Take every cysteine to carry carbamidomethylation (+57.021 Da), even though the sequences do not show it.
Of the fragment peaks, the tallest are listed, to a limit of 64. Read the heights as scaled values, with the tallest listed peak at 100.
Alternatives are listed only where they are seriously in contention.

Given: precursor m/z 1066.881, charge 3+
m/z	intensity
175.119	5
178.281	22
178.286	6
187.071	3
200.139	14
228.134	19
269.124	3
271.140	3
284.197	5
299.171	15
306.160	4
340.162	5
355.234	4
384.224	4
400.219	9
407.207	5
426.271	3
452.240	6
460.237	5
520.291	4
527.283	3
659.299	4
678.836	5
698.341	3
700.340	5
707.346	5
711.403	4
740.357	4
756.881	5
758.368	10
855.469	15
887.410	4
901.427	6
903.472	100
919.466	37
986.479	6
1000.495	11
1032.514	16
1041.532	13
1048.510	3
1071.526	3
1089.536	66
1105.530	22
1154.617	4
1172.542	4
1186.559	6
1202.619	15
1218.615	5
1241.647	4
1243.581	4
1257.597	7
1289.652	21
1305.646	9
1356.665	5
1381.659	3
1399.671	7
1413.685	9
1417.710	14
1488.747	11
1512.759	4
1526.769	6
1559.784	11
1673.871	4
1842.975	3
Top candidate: NLATGTDVEVGEAVGIIAAQSIGEPGTQLTMR (0.99)
PTMs: none
Calculated mass: 3197.6238 Da
Matched intensity: 63%
Cleavages seen: 22 of 31
Precursor neutral mass: 3197.621 Da
Peaks accounted for:
175.119	5	y1
178.281	22	unassigned
178.286	6	unassigned
187.071	3	int GE
200.139	14	a2
228.134	19	b2
269.124	3	unassigned
271.140	3	int AAQ
284.197	5	int GII
299.171	15	b3
306.160	4	y2
340.162	5	unassigned
355.234	4	int GIIA
384.224	4	int IAAQ
400.219	9	b4
407.207	5	y3
426.271	3	unassigned
452.240	6	y8++
460.237	5	unassigned
520.291	4	y4
527.283	3	unassigned
659.299	4	unassigned
678.836	5	unassigned
698.341	3	unassigned
700.340	5	unassigned
707.346	5	unassigned
711.403	4	unassigned
740.357	4	unassigned
756.881	5	unassigned
758.368	10	unassigned
855.469	15	unassigned
887.410	4	unassigned
901.427	6	b9
903.472	100	y8
919.466	37	unassigned
986.479	6	unassigned
1000.495	11	b10
1032.514	16	y9
1041.532	13	unassigned
1048.510	3	unassigned
1071.526	3	y10-H2O
1089.536	66	y10
1105.530	22	unassigned
1154.617	4	unassigned
1172.542	4	unassigned
1186.559	6	b12
1202.619	15	y11
1218.615	5	unassigned
1241.647	4	unassigned
1243.581	4	unassigned
1257.597	7	b13
1289.652	21	y12
1305.646	9	unassigned
1356.665	5	b14
1381.659	3	unassigned
1399.671	7	unassigned
1413.685	9	b15
1417.710	14	y13
1488.747	11	y14
1512.759	4	unassigned
1526.769	6	b16
1559.784	11	y15
1673.871	4	unassigned
1842.975	3	y18

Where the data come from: Sample details: organism: Bacillus subtilis; material: purified RNA polymerase complex; genotype: RNAP from helD and rpoE (delta) deletion strain; treatment: none (RNAP alone); extract: SEC-enriched crosslinked peptides; fraction: SEC fraction 5. The peptides result from digestion with trypsin. MS used: Orbitrap Fusion Lumos.